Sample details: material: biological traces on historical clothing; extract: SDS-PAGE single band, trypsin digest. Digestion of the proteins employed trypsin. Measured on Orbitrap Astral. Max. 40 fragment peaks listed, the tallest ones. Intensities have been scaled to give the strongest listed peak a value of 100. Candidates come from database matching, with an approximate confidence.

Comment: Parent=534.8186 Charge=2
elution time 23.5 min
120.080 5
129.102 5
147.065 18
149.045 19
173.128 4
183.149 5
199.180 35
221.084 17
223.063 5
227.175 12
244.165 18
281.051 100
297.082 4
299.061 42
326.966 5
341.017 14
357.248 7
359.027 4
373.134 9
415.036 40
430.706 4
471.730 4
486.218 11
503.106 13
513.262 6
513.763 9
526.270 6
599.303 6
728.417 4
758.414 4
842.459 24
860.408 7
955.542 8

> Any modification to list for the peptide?
No, nothing to report.

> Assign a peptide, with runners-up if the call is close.
ILNEEILPK
Reliability: confident

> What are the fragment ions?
{"a2": 199.180, "y7": 842.459, "y2": 244.165, "b2": 227.175, "internal LNEE": 486.218, "internal NEE": 373.134, "y8": 955.542, "y3": 357.248, "b5": 599.303, "y1-H2O": 129.102, "y6": 728.417}

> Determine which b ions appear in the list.
b2 and b5.